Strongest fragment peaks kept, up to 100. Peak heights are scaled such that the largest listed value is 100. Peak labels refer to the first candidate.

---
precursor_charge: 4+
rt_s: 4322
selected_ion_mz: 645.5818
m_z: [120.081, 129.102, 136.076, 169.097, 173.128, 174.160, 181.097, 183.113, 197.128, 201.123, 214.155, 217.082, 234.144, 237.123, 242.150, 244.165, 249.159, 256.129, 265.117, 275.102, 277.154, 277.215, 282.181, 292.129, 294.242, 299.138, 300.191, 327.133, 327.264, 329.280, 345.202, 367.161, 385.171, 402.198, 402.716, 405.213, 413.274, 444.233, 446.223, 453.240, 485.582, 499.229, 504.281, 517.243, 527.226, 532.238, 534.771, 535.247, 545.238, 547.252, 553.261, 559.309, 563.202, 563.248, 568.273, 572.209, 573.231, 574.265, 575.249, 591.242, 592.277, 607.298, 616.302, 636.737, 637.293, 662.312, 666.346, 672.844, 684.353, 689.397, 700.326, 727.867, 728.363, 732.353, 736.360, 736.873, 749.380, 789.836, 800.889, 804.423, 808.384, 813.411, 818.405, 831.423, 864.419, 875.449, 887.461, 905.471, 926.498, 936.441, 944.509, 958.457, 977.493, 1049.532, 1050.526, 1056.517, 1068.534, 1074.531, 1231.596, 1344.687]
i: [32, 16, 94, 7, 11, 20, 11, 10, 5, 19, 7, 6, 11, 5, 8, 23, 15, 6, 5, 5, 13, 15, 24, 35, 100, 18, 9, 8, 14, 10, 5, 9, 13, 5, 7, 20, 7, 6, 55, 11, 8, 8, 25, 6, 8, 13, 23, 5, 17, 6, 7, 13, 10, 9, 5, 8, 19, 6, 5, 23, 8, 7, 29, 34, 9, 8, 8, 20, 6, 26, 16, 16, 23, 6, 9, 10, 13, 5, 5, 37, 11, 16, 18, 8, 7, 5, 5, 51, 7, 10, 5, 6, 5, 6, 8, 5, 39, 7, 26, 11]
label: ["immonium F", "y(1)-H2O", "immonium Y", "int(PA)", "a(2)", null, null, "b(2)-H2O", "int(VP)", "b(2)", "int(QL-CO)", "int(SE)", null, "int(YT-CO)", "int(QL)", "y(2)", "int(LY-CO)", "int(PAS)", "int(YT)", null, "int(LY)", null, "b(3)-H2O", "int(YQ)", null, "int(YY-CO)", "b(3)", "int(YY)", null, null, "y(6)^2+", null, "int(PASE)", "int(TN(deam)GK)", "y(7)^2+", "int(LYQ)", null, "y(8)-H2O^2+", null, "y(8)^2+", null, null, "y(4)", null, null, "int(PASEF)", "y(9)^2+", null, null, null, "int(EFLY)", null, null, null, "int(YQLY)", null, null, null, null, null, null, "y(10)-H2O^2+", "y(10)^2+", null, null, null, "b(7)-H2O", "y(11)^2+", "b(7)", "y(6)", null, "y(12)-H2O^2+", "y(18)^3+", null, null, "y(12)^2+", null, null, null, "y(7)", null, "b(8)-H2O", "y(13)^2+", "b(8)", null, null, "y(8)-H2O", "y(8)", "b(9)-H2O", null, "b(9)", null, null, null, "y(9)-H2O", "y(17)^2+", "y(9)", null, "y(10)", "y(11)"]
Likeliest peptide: ISVPASEFLYQLYYTN(deam)GKPYPK
Probability: 0.99
Other contenders: none in contention
Modified residues: deamidation on N16 | Elemental formula: C124H179N25O35 | Calculated monoisotopic mass: 2578.2995 Da | Neutral mass: 2578.298 Da | Stretches of unproven order: I1-S2, S6-E7, G17-K18, P19-Y20, P21-K22

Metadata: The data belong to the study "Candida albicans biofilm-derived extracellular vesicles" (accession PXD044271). Derived from Candida albicans. The protease here was trypsin. Which instrument? Q Exactive HF.